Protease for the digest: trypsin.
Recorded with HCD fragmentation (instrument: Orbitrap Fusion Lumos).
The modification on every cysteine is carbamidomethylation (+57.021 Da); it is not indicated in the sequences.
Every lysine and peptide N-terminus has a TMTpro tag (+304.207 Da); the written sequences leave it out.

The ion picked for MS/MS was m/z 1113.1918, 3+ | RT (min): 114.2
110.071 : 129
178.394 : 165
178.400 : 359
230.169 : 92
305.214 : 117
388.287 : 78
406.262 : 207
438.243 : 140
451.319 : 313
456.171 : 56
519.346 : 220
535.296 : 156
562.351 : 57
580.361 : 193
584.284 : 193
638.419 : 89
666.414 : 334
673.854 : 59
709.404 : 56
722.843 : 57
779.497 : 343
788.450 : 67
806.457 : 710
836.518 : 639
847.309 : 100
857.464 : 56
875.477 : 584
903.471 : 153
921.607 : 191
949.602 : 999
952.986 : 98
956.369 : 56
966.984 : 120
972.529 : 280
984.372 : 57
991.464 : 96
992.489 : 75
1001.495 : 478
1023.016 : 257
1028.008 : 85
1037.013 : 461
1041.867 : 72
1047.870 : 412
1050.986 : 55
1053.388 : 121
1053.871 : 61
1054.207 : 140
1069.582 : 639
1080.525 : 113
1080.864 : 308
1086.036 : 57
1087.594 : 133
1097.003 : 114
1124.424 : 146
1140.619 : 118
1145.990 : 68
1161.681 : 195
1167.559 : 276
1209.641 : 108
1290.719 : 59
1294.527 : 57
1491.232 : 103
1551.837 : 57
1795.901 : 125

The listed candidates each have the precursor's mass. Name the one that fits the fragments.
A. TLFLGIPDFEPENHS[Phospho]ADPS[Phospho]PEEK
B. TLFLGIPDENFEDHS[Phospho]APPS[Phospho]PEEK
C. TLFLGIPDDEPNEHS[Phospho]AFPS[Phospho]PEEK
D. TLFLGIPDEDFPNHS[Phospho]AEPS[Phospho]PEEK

Option: B; peptide: TLFLGIPDENFEDHS[Phospho]APPS[Phospho]PEEK. Compare the matched b and y ions: 11 for A, 17 for B, 11 for C and 12 for D.

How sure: 99%
Fragment annotation: imm(H) at 110.071 | cleaved tag at 305.214 | b1 at 406.262 | y5-H3PO4^2 at 438.243 | y1 at 451.319 | PDEN internal at 456.171 | b2 at 519.346 | y7-H3PO4^2 at 535.296 | y2-H2O at 562.351 | y2 at 580.361 | y7^2 at 584.284 | a3 at 638.419 | b3 at 666.414 | y3 at 709.404 | y10-H3PO4^2 at 722.843 | b4 at 779.497 | y4-H2O at 788.450 | y4 at 806.457 | b5 at 836.518 | y5-H3PO4 at 875.477 | a6 at 921.607 | b6 at 949.602 | b14^2 at 966.984 | y6-H3PO4 at 972.529 | b15-H3PO4^2 at 1001.495 | b16-H3PO4^2 at 1037.013 | y7-H3PO4 at 1069.582 | parent-H3PO4^3 at 1080.525 | parent-H3PO4^3+i at 1080.864 | y8-H3PO4 at 1140.619 | y17-H3PO4^2 at 1145.990 | b8 at 1161.681 | y7 at 1167.559 | b9 at 1290.719 | b11 at 1551.837 | b13 at 1795.901